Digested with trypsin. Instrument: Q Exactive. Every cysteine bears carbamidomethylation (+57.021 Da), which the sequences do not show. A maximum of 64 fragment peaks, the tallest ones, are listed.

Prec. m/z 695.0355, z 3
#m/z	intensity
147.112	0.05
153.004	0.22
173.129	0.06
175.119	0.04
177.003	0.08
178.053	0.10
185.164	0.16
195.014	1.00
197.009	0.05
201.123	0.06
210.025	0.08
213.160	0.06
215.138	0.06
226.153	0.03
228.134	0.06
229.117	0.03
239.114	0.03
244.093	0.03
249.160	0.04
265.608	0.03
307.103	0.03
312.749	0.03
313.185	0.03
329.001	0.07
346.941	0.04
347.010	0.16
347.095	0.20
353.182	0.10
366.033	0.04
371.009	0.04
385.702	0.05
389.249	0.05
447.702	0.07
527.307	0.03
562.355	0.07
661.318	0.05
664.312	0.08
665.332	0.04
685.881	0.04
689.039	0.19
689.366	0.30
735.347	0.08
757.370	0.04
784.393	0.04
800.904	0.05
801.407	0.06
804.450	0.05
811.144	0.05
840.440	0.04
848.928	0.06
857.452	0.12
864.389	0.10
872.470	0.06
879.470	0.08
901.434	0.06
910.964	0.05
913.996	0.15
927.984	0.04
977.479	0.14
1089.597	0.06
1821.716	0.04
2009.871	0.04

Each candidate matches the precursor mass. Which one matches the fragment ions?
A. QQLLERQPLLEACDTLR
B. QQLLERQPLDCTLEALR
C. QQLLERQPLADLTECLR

A fits best. For the b and y ions, the match counts are 9 for A, 5 for B and 5 for C.

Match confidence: 0.99
Identified fragments: y1 = 175.119; b2-H2O = 239.114; b3-NH3 = 353.182; y3 = 389.249; y5 = 664.312; precursor-H2O^3 = 689.039; precursor-NH3^3 = 689.366; y6 = 735.347; y13^2 = 800.904; y13^2 isotope = 801.407; y14-NH3^2 = 848.928; y14^2 = 857.452; y7 = 864.389; b7-NH3 = 879.470; y15^2 = 913.996; y8 = 977.479; b9-NH3 = 1089.597